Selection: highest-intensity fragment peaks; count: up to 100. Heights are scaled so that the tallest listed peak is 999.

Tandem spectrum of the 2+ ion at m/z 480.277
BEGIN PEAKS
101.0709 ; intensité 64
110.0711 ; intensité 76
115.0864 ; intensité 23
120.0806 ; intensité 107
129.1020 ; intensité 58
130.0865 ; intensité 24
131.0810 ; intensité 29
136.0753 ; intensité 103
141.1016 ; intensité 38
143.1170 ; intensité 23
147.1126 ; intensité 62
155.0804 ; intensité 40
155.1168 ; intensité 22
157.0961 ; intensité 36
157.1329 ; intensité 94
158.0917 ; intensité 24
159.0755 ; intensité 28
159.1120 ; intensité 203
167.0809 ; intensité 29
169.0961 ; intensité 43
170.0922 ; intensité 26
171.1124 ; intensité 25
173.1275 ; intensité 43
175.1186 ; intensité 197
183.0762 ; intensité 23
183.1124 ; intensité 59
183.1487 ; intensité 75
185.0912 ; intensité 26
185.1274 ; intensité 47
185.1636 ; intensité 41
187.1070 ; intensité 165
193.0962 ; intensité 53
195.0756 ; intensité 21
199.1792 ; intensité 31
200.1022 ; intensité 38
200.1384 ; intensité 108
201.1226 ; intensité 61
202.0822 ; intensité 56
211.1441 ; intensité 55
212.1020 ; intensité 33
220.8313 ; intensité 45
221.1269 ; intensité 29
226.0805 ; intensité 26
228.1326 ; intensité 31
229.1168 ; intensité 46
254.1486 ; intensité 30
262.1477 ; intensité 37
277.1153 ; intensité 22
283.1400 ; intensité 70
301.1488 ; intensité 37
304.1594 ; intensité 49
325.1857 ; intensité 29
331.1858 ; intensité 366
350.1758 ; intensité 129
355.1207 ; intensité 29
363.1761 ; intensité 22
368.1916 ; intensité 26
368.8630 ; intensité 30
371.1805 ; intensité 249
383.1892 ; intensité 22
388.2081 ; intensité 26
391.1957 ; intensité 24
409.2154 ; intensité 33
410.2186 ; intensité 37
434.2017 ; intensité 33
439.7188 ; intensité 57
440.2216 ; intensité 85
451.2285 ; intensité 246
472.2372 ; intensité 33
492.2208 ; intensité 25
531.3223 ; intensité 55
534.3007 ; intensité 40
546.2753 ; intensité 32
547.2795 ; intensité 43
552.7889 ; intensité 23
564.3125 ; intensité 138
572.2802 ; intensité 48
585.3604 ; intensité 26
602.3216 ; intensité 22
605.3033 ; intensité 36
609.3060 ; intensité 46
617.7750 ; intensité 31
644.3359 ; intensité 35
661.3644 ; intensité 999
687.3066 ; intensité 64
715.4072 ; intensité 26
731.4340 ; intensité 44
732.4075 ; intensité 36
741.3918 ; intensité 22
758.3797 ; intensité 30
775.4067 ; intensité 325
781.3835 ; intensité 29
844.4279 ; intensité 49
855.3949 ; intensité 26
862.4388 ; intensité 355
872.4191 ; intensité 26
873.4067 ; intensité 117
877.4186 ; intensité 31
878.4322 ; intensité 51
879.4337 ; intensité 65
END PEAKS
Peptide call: LDSIVLGSR 0.55 or something unlisted 0.45
Fragment matches: y1-NH3 (158.0917); y1 (175.1186); a2 (201.1226); b2 (229.1168); y2 (262.1477); y5 (531.3223); y7 (731.4340)

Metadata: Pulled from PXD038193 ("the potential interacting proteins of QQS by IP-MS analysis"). Material from Arabidopsis thaliana was analysed. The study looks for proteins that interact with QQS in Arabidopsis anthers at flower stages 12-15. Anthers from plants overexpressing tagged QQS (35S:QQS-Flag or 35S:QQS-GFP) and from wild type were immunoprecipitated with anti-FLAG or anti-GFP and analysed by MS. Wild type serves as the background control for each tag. The sample: material: anthers; time: flower stage 12-15; genotype: QQS overexpression (35S:QQS-GFP); extract: anti-GFP immunoprecipitation. Peptides were produced with trypsin as the protease. Spectra were recorded on LTQ using HCD fragmentation.